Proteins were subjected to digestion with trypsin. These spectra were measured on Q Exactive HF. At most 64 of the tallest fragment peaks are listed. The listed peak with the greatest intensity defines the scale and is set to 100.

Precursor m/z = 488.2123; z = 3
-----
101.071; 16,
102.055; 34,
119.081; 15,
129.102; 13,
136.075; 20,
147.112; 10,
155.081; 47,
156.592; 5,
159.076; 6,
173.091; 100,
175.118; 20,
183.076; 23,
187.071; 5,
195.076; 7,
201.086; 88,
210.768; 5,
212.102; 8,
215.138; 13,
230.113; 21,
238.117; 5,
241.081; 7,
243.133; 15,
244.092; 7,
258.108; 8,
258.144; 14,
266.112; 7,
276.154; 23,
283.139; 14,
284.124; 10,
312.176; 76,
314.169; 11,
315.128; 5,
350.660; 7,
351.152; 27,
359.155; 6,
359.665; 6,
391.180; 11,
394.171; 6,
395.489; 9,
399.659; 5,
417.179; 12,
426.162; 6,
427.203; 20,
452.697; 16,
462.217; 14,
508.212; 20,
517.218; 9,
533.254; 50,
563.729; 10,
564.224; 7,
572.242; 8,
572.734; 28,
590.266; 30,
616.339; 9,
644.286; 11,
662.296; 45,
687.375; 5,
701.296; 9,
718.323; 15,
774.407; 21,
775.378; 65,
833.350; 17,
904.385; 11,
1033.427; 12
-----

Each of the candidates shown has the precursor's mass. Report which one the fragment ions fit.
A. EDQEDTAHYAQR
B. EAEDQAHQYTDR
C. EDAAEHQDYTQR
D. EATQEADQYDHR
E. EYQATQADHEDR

Answer: D

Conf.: 0.99
Peaks accounted for: 101.07 = Imm-Q, 102.06 = a1, 136.08 = Imm-Y, 156.59 = y2++, 159.08 = AD-CO internal, 173.09 = a2, 175.12 = y1, 183.08 = b2-H2O, 187.07 = AD internal, 201.09 = b2, 212.10 = TQ-H2O internal, 230.11 = TQ internal, 244.09 = DQ internal, 258.11 = QE internal, 284.12 = b3-H2O, 312.18 = y2, 315.13 = ADQ internal, 350.66 = y5-H2O++, 351.15 = y5-NH3++, 359.67 = y5++, 417.18 = y6++, 427.20 = y3, 452.70 = y7++, 508.21 = y8-H2O++, 517.22 = y8++, 572.24 = y9-H2O++, 572.73 = y9-NH3++, 590.27 = y4, 701.30 = y5-NH3, 718.32 = y5, 833.35 = y6, 904.39 = y7, 1033.43 = y8
Probably co-isolated: AESAAQEIR, 2+, precursor 487.75. Ions: 359.16 = b4, 616.34 = y5, 687.38 = y6, 774.41 = y7